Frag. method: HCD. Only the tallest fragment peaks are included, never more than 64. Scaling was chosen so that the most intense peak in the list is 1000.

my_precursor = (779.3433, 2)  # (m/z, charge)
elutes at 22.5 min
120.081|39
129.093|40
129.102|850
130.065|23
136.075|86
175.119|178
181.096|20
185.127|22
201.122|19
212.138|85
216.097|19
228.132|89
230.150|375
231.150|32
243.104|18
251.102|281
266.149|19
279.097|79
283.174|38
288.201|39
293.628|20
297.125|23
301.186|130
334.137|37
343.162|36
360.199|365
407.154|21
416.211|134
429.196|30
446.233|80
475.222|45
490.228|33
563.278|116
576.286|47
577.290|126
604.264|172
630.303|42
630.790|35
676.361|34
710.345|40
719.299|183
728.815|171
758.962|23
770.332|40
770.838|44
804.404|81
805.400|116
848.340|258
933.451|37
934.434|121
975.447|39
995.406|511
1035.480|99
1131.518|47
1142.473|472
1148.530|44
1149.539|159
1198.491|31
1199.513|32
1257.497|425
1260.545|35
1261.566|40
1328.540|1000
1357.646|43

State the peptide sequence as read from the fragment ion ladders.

Charge 2+ and m/z 779.3433 put the neutral mass of the precursor at 1556.672 Da.

Reading from the C-terminal end, the y series starts at water plus a proton (19.018):
y1 175.119: +156.101 = R
y3 360.199: +185.080 = possibly A + N, or G + Q (order not shown)
y4 475.222: +115.023 = possibly D
y5 604.264: +129.042 = E
y6 719.299: +115.035 = D
y7 848.340: +129.041 = E
y8 995.406: +147.066 = F
y9 1142.473: +147.067 = F
y10 1257.497: +115.024 = D
y11 1328.540: +71.043 = A
Delta mass, final y ion to intact peptide (MH+): 229.14 = possibly K + T (order not shown)

b ladder as read from the N-terminus, with a proton (1.007) as the base:
b2 230.150: +229.143 = possibly K + T (order not shown)
b3 301.186: +71.036 = A
b4 416.211: +115.025 = D
b5 563.278: +147.067 = F
b6 710.345: +147.067 = F
b 1198.491: +488.146 = a gap, left open
From the final b ion to the whole peptide (MH+ minus water): 341.18 = a gap, left open

Reading, N- to C-terminus: <gap 229.143>ADFFEDE<gap 115.023><gap 185.080>R (unresolved stretches are given as masses).

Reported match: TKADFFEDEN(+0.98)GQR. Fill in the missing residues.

229.143 Da is TK, whose residues add up to 229.143.
115.023 Da is N(+0.98), whose residues add up to 115.027.
185.080 Da is GQ, whose residues add up to 185.080.
The whole peptide comes to 1556.674 Da, against 1556.672 measured.

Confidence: 0.99
Assignments:
y1: 175.119
y3: 360.199
y4: 475.222
y5: 604.264
y6: 719.299
y7: 848.340
y8: 995.406
y9: 1142.473
y10: 1257.497
y11: 1328.540
y12++: 728.815
b2: 230.150
b3: 301.186
b4: 416.211
b5: 563.278
b6: 710.345
b10: 1198.491
b2-H2O: 212.138
b3-H2O: 283.174
precursor-H2O++: 770.332
precursor-NH3++: 770.838
internal-ADF: 334.137
imm. F: 120.081